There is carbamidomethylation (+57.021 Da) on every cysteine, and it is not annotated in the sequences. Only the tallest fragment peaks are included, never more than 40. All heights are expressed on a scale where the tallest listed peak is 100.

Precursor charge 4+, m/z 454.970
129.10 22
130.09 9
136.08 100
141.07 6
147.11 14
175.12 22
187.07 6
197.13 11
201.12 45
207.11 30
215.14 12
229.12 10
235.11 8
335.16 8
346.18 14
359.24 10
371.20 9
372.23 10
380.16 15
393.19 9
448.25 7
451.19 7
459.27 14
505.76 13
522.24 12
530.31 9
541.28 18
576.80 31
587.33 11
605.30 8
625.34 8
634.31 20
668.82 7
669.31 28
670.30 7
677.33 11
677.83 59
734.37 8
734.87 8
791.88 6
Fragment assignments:
ion	m/z
y1 +R	175.12
y3 +AL	359.24
y5 +HE	625.34
y7(2+) +RN	448.25
y8(2+) +N(+0.98)	505.76
y9(2+) +A	541.28
y10(2+) +A	576.80
y11(2+) +D	634.31
y12(2+) +S	677.83
y13(2+) +L	734.37
y14(2+) +D	791.88
b2 +YA	235.11
y12-H2O(2+)	668.82
y12-NH3(2+)	669.31
a2	207.11
int(AD)	187.07
int(LS)	201.12
int(DL)	229.12
Y immonium	136.08
y13(2+) M+1	734.87
Suggested sequence: YADLSDAAN(+0.98)RNHEALR
Probability correct: 85%
Alternative assignments: YADLSDAANRN(+0.98)HEALR [15%]
Mods: deamidation on N9 | Elemental formula: C75H117N25O28 | Calculated mass: 1815.8500 Da | Bonds covered: 11 of 15 | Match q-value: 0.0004 | Neutral mass: 1815.851 Da

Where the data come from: Organisms in this study: Homo sapiens and Mus musculus. The study maps the composition of the excitatory synapse by proteomics of postsynaptic density (PSD) preparations from human iPSC-derived induced neurons and third-trimester fetal human cortex. It also maps the interactors of the neurodevelopmental disorder proteins CUL3 and DDX3X by immunoprecipitation from adult mouse cortex, with IgG as control. Experimental condition: strain: hiPSC-derived induced neurons; material: induced neurons; time: 3 weeks; extract: postsynaptic density fraction. Peptides were produced with trypsin as the protease. Fragment spectra were generated by HCD and measured on Q Exactive.